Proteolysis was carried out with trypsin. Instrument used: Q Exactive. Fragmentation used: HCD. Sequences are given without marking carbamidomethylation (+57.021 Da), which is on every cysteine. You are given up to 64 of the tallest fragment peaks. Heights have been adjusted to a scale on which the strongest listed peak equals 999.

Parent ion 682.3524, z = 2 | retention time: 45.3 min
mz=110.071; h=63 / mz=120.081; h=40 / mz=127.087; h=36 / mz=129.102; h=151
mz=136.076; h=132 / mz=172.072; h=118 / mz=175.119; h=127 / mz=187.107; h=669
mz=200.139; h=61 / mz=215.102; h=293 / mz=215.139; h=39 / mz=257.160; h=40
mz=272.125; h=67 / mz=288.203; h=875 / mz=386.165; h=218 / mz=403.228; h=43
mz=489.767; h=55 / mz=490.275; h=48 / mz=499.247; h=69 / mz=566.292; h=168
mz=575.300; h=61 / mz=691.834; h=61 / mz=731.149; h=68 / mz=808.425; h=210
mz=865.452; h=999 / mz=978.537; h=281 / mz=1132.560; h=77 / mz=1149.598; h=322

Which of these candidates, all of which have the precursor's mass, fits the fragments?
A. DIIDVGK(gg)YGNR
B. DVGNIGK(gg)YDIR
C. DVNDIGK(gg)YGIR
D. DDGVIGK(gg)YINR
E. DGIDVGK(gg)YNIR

Answer: B (DVGNIGK(gg)YDIR).

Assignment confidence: near certain
Ion assignments: imm. Y = 136.076, internal GN = 172.072, y1 = 175.119, a2 = 187.107, b2 = 215.102, b3 = 272.125, y2 = 288.203, b4 = 386.165, y3 = 403.228, y7^2+ = 489.767, b5 = 499.247, y4 = 566.292, y9^2+ = 575.300, y5 = 808.425, y6 = 865.452, y7 = 978.537, y9-NH3 = 1132.560, y9 = 1149.598